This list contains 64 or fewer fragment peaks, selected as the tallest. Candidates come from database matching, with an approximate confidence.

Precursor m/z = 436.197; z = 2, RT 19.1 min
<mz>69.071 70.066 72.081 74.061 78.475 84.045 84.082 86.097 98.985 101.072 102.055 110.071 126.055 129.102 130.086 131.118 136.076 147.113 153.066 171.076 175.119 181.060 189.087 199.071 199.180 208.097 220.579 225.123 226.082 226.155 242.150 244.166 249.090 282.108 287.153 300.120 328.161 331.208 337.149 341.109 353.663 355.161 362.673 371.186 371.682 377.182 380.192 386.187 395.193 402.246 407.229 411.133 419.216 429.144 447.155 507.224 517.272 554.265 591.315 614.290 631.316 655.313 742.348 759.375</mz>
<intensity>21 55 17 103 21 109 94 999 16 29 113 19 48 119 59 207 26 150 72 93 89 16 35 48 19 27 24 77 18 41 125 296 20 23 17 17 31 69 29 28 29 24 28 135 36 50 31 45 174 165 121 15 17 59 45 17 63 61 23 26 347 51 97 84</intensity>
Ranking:
1. ESTM(ox)YPK (prob. 0.99)
Molecular formula: C37H58N8O14S; Theoretical neutral mass: 870.3793 Da; Cleavages seen: 6 of 6; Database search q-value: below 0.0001; Species: Homo sapiens; Residues the ladder does not order: none
Ions assigned:
y1+	147.113
y2+	244.166
y3+	407.229
y4+	554.265
y5+	655.313
y5++	328.161
y6+	742.348
y1-H2O+	129.102
y1-NH3+	130.086
y2-H2O+	226.155
y5-CH4SO+	591.315
y6-H2O++	362.673
b2-H2O+	199.071
b3-H2O+	300.120
b4-H2O+	447.155
a1+	102.055
a2+	189.087
P immonium	70.066
T immonium	74.061
E-H2O immonium	84.045
K-NH3 immonium	84.082
Y immonium	136.076
Probable co-eluting peptide: IQNDAGVR, 2+, precursor 436.73. Ions: y1+ 175.119, b2+ 242.150, y3+ 331.208, y4+ 402.246, y5+ 517.272, y6+ 631.316, y7+ 759.375

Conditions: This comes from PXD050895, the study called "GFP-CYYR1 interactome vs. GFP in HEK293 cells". Derived from Homo sapiens. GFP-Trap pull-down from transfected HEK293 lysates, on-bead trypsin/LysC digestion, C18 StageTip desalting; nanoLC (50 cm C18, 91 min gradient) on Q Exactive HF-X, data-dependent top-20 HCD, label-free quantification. The sample: strain: HEK293; material: cell lysate; extract: GFP-Trap affinity pull-down. The proteins underwent trypsin digestion. Acquired on Q Exactive HF-X with HCD.